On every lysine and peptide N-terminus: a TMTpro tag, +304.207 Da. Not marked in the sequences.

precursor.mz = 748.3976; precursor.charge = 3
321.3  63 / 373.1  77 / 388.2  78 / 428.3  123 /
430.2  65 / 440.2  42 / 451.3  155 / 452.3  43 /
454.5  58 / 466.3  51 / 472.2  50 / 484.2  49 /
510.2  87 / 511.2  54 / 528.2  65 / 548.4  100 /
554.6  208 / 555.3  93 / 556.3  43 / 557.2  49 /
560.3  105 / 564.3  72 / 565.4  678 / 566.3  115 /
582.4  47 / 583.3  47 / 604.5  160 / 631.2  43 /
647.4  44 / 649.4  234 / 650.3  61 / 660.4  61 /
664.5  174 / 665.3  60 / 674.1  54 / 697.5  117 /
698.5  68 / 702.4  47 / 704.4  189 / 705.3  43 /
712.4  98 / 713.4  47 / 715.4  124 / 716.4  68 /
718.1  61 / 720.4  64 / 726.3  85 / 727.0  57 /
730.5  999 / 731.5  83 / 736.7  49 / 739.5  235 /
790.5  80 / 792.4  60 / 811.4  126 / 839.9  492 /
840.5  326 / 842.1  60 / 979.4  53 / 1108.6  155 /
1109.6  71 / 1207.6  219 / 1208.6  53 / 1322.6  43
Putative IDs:
1. YIDDPAEVDEQVNK, near certain
Chemical formula: C86[13C]14H157N19[15N]4O34 | Cleavages seen: 9 of 13 | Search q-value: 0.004 | Taxon: Drosophila melanogaster | Neutral mass: 2242.171 Da | Residues the ladder does not order: Y1-D4, P5-A6
Annotated peaks: 440.2 -> a1, 451.3 -> y1, 452.3 -> y1+i, 548.4 -> y2-NH3, 565.4 -> y2, 566.3 -> y2+i, 604.5 -> b8(2+), 647.4 -> y3-NH3, 664.5 -> y3, 665.3 -> y3+i, 726.3 -> b10(2+), 790.5 -> b11(2+), 792.4 -> y4, 811.4 -> b4, 839.9 -> b12(2+), 979.4 -> b6, 1108.6 -> b7, 1109.6 -> b7+i, 1207.6 -> b8, 1208.6 -> b8+i, 1322.6 -> b9

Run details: organism=Drosophila melanogaster. The study maps proteins in proximity to the receptor tyrosine kinase Alk in the Drosophila larval brain by in vivo proximity labelling with BirA*, TurboID and miniTurbo fused to endogenous Alk via CRISPR/Cas9 knock-in. Biotinylated proteins were enriched on streptavidin and quantified by multiplexed TMTpro LC-MS/MS against control brains. Conditions of this sample: material: larval brain; extract: streptavidin pull-down of biotinylated proteins. Proteolytic enzyme: trypsin. Instrument used: Orbitrap Fusion Lumos. Fragmentation used: CID. Fragment m/z values are accurate only to about 0.5.